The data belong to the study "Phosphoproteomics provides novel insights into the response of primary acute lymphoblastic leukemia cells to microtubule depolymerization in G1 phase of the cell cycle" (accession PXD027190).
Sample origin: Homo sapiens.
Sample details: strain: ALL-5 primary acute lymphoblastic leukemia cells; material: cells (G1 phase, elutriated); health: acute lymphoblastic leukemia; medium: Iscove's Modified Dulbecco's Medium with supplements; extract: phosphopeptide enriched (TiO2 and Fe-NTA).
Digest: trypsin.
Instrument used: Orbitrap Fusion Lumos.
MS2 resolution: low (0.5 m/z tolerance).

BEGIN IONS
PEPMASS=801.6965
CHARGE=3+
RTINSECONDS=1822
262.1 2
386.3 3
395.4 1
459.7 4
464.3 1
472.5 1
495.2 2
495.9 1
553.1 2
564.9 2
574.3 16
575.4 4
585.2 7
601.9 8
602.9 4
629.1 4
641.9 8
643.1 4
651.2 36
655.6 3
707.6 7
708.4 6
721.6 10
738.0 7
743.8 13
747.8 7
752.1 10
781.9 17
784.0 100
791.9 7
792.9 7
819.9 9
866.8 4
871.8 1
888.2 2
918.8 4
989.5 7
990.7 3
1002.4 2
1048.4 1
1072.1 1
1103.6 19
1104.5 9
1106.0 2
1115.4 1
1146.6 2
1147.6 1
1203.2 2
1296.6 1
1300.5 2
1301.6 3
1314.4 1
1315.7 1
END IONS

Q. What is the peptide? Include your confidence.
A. [+229.1629]-QNLWFANPGGSNS[+79.9663]M[+15.9949]PSQSR
Assignment confidence: very likely, 95%
Not ruled out: [+229.1629]-QNLWFANPGGS[+79.9663]NSM[+15.9949]PSQSR [long shot, 5%]
Positional isomers that this scan does not fully resolve.

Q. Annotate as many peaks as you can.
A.
262.1	y2
574.3	y5
721.6	y6
1300.5	y12
651.2	y12²⁺
585.2	b3
989.5	b6
1103.6	b7
1048.4	y10-H3PO4
564.9	y10-H2O²⁺
553.1	y11-H3PO4²⁺
641.9	y12-H2O²⁺
792.9	b13-H3PO4²⁺
601.9	y12-H3PO4²⁺ or y11²⁺
575.4	y5 M+1
990.7	b6 M+1
1104.5	b7 M+1

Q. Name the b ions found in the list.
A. b3, b6 and b7.

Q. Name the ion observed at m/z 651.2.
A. m/z: 651.2 | Ion: y12²⁺ | Description: the last 12 residues (PGGSNSMPSQSR), charge 2+

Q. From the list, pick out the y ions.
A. y2, y5, y6 and y12.